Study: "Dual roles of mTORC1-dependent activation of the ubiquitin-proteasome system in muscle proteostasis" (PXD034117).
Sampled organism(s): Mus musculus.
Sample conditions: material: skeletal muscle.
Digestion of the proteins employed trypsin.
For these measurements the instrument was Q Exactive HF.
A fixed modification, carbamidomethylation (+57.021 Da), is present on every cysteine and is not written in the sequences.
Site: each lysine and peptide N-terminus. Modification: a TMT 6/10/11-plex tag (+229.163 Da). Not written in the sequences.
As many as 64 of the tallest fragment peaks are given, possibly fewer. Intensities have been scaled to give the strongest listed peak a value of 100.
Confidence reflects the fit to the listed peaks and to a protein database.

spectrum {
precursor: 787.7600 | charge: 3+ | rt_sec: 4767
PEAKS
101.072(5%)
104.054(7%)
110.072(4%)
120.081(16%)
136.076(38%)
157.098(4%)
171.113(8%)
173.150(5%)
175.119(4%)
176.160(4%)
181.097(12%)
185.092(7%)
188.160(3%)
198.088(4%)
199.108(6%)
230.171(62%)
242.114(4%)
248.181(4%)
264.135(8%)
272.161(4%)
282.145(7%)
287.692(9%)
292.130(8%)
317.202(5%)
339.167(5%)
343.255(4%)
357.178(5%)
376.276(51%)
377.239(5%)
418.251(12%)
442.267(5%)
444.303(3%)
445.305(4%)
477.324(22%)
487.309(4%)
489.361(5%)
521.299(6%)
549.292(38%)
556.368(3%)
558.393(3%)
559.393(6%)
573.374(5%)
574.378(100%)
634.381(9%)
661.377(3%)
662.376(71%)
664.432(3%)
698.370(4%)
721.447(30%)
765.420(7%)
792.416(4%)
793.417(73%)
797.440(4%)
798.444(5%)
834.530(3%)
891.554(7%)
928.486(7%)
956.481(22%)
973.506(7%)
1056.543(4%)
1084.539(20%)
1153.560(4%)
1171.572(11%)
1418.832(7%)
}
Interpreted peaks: y3 (574.378), b5 (793.417), b4 (662.376), cleaved tag (230.171), y1 (376.276), imm Y (136.076), b3 (549.292), y4 (721.447), y2 (477.324), b6 (956.481), b7 (1084.539), imm F (120.081), int(PT-H2O) (181.097), b2 (418.251), b8 (1171.572), y3^2+ (287.692), a4 (634.381), int(GL) (171.113), int(YQ-CO) (264.135), int(YQ) (292.130), int(SP) (185.092), imm M (104.054), y6 (891.554), a6 (928.486), a5 (765.420), a3 (521.299), int(PT) (199.108), imm Q (101.072), b1 (317.202), int(PTTG) (357.178), b8-H2O (1153.560), int(SP-CO) (157.098), a7 (1056.543), int(TGL) (272.161), y3-H2O (556.368), y5 (834.530)
Plausible peptides:
1. STMLMYQSPTTGLFPTK	confident
Modifications: only the fixed ones | Chemical formula: C101[13C]8H175N21[15N]2O30S2 | Monoisotopic mass: 2360.2526 Da | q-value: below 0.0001 | Protein's organism: Mus musculus | Observed mass: 2360.258 Da | Residues the ladder does not order: P9-T11